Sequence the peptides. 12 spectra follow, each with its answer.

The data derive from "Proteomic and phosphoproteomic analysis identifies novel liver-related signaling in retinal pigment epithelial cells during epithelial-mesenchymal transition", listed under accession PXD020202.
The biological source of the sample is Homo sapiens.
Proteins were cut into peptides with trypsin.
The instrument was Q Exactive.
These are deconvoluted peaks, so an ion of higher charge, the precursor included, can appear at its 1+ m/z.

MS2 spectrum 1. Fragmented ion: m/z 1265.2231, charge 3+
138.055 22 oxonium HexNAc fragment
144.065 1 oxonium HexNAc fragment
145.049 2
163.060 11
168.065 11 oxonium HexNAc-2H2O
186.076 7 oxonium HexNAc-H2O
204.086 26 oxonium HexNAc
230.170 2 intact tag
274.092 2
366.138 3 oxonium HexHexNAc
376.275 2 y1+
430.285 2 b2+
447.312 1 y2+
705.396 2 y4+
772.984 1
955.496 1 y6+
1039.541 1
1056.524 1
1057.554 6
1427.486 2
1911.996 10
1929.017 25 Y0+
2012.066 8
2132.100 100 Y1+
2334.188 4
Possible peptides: {"[TMT6plex]-TVLEN[Glycan:HexNAc2Hex9]STSYEEAK[TMT6plex]": "90%"}
Share of listed intensity explained: 81%
Backbone bonds with an ion: 5 of 12
Source protein: Acid ceramidase (ASAH1, Q13510)
Position in protein: 255-267

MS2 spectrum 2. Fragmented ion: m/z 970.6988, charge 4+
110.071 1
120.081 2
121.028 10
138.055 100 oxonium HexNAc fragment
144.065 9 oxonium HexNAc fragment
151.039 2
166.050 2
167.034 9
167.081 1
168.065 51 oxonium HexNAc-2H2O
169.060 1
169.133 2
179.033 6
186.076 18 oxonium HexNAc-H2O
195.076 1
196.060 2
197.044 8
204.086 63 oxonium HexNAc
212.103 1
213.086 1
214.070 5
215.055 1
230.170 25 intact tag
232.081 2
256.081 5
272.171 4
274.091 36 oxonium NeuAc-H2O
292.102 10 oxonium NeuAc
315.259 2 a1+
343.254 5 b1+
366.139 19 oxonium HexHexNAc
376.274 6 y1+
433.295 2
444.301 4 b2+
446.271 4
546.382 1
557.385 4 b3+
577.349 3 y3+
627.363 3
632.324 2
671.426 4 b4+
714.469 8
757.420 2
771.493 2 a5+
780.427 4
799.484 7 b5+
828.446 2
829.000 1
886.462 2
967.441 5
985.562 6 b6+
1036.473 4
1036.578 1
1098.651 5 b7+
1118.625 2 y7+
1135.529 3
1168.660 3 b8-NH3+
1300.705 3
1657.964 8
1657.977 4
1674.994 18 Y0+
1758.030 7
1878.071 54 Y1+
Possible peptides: {"[TMT6plex]-LTINQWISN[Glycan:HexNAc4Hex5NeuAc2]K[TMT6plex]": "90%"}
Share of listed intensity explained: 78%
Backbone bonds with an ion: 8 of 9
Source protein: Antithrombin-III (SERPINC1, P41361)
Position in protein: 217-226

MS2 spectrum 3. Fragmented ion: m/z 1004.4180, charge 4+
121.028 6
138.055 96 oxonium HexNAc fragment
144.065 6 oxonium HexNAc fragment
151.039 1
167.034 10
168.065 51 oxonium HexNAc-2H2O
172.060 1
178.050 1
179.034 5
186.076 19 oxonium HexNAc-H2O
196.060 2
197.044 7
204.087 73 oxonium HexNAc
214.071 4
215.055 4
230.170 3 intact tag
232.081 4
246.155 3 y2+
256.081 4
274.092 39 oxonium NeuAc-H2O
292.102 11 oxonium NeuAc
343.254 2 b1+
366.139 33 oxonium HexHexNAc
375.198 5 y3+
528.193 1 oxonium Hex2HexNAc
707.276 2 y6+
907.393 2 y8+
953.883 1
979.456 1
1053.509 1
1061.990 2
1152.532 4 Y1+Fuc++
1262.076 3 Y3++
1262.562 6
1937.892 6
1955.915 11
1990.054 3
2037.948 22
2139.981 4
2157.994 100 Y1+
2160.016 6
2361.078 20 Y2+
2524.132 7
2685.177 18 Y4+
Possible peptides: {"[TMT6plex]-LTSC[Carbamidomethyl]ATN[Glycan:HexNAc4Hex5Fuc1NeuAc1]ASIC[Carbamidomethyl]GDEAR": "90%"}
Share of listed intensity explained: 80%
Backbone bonds with an ion: 5 of 15
Source protein: Prolow-density lipoprotein receptor-related protein 1 (LRP1, Q07954)
Position in protein: 3782-3797

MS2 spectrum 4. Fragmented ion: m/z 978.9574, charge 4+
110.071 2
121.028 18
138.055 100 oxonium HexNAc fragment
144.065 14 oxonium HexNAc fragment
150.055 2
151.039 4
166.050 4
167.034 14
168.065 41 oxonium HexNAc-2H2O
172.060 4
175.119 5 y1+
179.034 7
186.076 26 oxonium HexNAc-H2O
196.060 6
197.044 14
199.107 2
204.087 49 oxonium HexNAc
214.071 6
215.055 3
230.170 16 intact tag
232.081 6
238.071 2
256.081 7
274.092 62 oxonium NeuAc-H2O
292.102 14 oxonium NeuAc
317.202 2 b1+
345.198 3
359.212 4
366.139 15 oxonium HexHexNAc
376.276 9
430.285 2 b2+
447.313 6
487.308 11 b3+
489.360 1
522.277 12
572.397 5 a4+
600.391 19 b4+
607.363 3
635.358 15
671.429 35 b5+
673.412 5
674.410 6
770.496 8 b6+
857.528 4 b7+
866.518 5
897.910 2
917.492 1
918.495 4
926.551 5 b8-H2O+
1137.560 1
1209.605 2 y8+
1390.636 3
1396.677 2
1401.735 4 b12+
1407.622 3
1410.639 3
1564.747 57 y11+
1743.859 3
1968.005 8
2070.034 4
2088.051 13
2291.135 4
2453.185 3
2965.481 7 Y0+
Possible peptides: {"[TMT6plex]-SLGLAVSSVENDPEETTEK[TMT6plex]AC[Carbamidomethyl]DR, carrying O-linked sugar of composition HexNAc1Hex1NeuAc2 (+947.323 Da) at an undetermined site": "90%"}

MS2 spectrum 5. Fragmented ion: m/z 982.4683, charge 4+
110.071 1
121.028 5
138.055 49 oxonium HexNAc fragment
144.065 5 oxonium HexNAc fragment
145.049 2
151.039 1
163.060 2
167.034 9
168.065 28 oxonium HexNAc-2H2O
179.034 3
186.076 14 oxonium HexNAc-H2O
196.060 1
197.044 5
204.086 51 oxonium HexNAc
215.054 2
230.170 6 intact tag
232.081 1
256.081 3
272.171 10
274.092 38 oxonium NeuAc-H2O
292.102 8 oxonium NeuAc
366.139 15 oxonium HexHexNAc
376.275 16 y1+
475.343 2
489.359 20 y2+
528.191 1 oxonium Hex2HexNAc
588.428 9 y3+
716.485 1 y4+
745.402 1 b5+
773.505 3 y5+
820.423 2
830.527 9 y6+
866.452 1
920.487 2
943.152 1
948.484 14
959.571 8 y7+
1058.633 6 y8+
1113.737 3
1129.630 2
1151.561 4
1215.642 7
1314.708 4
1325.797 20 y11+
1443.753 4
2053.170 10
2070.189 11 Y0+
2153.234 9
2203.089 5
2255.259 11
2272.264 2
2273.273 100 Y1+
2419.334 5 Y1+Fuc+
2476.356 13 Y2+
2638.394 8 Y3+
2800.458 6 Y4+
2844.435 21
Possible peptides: {"[TMT6plex]-AN[Glycan:HexNAc3Hex5Fuc1NeuAc1]TTQPGIVEGGQVLK[TMT6plex]": "90%"}
Share of listed intensity explained: 76%
Backbone bonds with an ion: 9 of 15
Source protein: Integrin alpha-V (ITGAV, P06756)
Position in protein: 73-88

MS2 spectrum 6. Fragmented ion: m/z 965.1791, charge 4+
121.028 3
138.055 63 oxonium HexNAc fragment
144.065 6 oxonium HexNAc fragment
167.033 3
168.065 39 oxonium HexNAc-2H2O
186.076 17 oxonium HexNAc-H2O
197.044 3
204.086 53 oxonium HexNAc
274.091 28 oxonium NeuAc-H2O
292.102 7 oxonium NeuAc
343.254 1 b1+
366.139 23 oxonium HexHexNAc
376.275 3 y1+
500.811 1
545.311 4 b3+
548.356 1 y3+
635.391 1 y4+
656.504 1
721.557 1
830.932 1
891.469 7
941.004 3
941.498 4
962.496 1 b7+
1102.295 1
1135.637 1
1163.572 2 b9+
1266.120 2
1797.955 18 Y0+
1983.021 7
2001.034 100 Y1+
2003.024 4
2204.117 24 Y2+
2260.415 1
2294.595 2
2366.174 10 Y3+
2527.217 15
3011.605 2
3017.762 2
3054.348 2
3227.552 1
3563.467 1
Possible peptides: {"[TMT6plex]-LSDTTSQSNSTAK[TMT6plex] plus an N-glycan near 2060 Da; its composition is open": "90%"}

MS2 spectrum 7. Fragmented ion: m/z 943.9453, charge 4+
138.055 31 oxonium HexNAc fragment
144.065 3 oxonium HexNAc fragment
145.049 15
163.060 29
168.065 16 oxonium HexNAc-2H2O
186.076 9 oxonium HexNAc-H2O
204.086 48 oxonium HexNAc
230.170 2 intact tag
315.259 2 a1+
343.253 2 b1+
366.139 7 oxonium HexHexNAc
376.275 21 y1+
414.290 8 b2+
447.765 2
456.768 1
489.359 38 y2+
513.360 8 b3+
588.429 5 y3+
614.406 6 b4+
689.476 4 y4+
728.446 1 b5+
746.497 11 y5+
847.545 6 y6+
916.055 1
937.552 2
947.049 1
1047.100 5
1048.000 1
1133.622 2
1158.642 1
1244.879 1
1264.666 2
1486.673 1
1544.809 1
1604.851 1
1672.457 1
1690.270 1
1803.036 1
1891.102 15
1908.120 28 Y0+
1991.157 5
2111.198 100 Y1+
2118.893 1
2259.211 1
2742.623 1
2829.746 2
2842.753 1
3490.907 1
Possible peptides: {"[TMT6plex]-LAVTN[Glycan:HexNAc2Hex9]TTMTGTVLK[TMT6plex]": "90%"}
Share of listed intensity explained: 79%
Backbone bonds with an ion: 11 of 13
Source protein: Stromal interaction molecule 1 (STIM1, Q13586)
Position in protein: 167-180

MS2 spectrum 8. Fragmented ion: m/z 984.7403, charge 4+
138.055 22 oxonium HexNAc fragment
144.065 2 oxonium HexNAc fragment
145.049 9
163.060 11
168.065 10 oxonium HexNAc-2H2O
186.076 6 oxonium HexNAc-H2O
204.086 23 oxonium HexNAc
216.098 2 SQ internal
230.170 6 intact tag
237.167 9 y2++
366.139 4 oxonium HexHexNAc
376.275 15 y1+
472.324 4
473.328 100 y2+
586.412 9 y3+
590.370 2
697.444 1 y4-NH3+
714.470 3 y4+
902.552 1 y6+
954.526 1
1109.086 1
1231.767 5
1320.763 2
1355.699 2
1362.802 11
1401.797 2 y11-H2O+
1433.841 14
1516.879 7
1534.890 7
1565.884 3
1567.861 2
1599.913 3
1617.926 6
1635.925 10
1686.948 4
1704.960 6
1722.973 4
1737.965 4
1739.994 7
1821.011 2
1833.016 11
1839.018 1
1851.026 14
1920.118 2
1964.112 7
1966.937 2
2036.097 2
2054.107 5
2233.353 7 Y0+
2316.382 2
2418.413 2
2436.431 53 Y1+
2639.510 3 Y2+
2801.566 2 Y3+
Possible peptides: {"[TMT6plex]-K[TMT6plex]N[Glycan:HexNAc2Hex8]LTLMATTSQLPK[TMT6plex]": "90%"}
Share of listed intensity explained: 62%
Backbone bonds with an ion: 5 of 13
Source protein: Lysosomal acid phosphatase (ACP2, P11117)
Position in protein: 266-279

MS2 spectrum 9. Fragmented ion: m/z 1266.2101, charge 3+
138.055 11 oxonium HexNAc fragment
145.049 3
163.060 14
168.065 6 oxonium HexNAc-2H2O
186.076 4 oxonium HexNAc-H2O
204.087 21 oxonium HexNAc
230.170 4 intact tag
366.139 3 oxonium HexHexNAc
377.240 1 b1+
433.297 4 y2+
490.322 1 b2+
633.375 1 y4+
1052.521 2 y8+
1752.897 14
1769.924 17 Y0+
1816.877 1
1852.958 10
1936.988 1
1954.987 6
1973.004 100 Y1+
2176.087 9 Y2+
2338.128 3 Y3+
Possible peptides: {"[TMT6plex]-FLNN[Glycan:HexNAc2Hex10]GTC[Carbamidomethyl]TAEGK[TMT6plex]": "90%"}
Share of listed intensity explained: 79%
Backbone bonds with an ion: 5 of 11
Source protein: Complement factor I (CFI, P05156)
Position in protein: 100-111

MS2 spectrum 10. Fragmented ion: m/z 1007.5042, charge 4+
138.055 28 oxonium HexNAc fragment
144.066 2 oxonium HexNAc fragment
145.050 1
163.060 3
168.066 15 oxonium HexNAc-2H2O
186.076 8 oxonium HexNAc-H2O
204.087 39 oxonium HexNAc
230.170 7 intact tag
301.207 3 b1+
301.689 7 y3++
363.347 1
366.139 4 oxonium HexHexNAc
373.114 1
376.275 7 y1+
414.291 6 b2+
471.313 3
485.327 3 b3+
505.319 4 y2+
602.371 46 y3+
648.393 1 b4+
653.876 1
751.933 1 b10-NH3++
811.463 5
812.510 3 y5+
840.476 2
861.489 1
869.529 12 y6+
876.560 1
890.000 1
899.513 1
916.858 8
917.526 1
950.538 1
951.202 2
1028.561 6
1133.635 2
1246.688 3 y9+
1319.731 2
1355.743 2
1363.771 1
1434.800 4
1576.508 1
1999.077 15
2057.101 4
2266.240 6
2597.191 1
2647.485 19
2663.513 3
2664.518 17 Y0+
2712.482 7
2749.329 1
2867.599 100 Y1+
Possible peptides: {"[TMT6plex]-ALAYGEK[TMT6plex]NLTFEGPLPEK[TMT6plex] plus an N-glycan near 1362 Da; its composition is open": "90%"}

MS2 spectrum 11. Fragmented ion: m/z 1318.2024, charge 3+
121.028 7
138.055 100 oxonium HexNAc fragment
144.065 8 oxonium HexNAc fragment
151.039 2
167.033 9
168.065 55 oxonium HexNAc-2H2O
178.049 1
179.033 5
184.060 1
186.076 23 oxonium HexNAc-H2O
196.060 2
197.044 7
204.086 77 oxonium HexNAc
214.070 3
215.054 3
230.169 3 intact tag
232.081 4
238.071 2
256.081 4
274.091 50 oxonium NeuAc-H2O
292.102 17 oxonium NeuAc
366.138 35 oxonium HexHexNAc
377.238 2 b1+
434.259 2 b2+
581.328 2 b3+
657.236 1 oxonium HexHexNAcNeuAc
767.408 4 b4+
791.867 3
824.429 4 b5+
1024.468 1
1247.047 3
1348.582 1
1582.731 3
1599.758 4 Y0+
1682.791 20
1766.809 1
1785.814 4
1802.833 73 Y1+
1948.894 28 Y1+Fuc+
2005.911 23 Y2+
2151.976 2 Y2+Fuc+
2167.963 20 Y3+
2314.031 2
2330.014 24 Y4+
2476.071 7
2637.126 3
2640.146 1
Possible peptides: {"[TMT6plex]-FGFWGPN[Glycan:HexNAc4Hex5Fuc1NeuAc2]C[Carbamidomethyl]TER at M+2": "90%"}
Share of listed intensity explained: 85%
Backbone bonds with an ion: 5 of 10
Source protein: Tyrosinase (TYR, P14679)
Position in protein: 105-115

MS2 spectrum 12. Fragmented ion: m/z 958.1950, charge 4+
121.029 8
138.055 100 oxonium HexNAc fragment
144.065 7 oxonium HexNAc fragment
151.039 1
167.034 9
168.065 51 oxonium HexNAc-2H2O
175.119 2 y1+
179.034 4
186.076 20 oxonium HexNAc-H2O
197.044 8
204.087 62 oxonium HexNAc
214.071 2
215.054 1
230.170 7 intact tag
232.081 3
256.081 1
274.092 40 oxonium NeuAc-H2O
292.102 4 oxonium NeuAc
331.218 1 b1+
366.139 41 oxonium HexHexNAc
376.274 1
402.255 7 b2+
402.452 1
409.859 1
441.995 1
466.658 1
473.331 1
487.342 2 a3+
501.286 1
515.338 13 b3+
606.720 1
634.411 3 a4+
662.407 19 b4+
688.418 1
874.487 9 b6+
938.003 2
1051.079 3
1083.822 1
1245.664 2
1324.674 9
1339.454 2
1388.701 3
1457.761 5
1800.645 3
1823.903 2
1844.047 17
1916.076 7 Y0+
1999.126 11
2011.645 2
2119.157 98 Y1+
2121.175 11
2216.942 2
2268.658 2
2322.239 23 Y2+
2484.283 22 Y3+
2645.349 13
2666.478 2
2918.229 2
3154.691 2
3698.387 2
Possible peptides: {"[TMT6plex]-TALFPDLLAQGN[Glycan:HexNAc4Hex5NeuAc1]ASLR": "90%"}
Share of listed intensity explained: 79%
Backbone bonds with an ion: 6 of 15
Source protein: CD276 antigen (CD276, Q5ZPR3)